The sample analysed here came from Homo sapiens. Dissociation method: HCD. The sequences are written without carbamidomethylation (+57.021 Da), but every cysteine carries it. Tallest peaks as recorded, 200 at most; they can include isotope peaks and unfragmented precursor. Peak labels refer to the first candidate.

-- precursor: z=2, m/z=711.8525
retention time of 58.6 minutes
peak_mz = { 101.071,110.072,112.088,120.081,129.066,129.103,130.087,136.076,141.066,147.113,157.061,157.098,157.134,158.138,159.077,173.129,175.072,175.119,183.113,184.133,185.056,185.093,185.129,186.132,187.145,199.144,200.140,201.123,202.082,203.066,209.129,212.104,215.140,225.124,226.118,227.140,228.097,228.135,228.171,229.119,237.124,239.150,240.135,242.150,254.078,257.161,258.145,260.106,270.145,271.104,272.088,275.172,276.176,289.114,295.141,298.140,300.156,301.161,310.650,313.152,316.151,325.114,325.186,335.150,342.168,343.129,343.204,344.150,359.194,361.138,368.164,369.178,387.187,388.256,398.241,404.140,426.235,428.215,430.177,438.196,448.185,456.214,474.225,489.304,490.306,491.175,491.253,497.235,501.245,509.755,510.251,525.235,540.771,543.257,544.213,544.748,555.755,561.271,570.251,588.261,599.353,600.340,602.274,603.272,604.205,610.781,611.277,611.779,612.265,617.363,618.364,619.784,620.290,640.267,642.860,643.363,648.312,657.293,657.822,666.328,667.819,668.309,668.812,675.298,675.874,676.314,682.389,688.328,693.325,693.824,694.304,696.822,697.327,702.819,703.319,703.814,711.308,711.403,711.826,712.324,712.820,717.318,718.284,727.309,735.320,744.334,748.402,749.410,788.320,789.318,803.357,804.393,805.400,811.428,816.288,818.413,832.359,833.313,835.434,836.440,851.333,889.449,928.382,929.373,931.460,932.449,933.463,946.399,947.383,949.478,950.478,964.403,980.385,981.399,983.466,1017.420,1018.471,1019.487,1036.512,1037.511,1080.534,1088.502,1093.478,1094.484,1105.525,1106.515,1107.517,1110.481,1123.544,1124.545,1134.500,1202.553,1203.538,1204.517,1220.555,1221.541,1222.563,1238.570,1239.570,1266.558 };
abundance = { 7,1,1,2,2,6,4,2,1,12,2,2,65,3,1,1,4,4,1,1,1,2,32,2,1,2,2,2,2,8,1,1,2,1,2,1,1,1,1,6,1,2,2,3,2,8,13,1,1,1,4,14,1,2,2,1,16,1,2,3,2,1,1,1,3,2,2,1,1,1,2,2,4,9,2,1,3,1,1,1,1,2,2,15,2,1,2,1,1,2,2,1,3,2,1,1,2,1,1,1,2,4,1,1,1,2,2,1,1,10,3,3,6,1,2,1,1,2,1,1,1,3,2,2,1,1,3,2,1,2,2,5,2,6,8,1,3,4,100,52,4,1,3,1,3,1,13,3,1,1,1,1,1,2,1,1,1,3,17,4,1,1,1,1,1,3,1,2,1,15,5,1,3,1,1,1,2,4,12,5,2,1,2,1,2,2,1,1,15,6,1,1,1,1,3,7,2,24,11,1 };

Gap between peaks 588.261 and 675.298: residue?
Between the peaks lies a gap of 87.037, matching serine (S), for which the residue mass is 87.032.

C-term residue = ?
K = lysine.

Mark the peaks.
147.113,y_1 +K
275.172,y_2 +Q
388.256,y_3 +I
489.304,y_4 +T
617.363,y_5 +Q
748.402,y_6 +M
835.434,y_7 +S
949.478,y_8 +N
1036.512,y_9 +S
1123.544,y_10 +S
1238.570,y_11 +D
619.784,y_11^2+
185.129,b_2 +AL
300.156,b_3 +D
387.187,b_4 +S
588.261,b_6 +SN
675.298,b_7 +S
129.103,y_1-18
130.087,y_1-17
257.161,y_2-18
258.145,y_2-17
599.353,y_5-18
600.340,y_5-17
818.413,y_7-17
931.460,y_8-18
932.449,y_8-17
1019.487,y_9-17
509.755,y_9-18^2+
1105.525,y_10-18
1106.515,y_10-17
1220.555,y_11-18
1221.541,y_11-17
610.781,y_11-18^2+
611.277,y_11-17^2+
667.819,y_12-17^2+
369.178,b_4-18
456.214,b_5-18
570.251,b_6-18
788.320,b_8-18
157.134,a_2
359.194,a_4
157.061,int. SS-18
175.072,int. SS
185.056,int. DS-18
187.145,int. TI-28
201.123,int. LD-28
202.082,int. SN
203.066,int. DS
215.140,int. TI
229.119,int. LD
242.150,int. IQ
260.106,int. MQ
271.104,int. SSN-18
289.114,int. SSN
298.140,int. LDS-18
316.151,int. LDS
404.140,int. DSSN
448.185,int. SMQT
101.071,immonium Q
158.138,a_2 isotope
186.132,b_2 isotope
276.176,y_2 isotope
301.161,b_3 isotope
490.306,y_4 isotope
611.779,y_11-17^2+ isotope
618.364,y_5 isotope
749.410,y_6 isotope
789.318,b_8-18 isotope
836.440,y_7 isotope
950.478,y_8 isotope
1037.511,y_9 isotope
1107.517,y_10-17 isotope
1124.545,y_10 isotope
1239.570,y_11 isotope

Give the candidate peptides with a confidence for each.
ALDSSNSMQTIQK (0.99)

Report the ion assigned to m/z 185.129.
What appears at m/z 185.129 is b_2, namely the first 2 residues (AL), charge 1+.

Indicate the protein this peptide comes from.
Keratin, type I cytoskeletal 18 (KRT18, P05783), residues 395 to 407.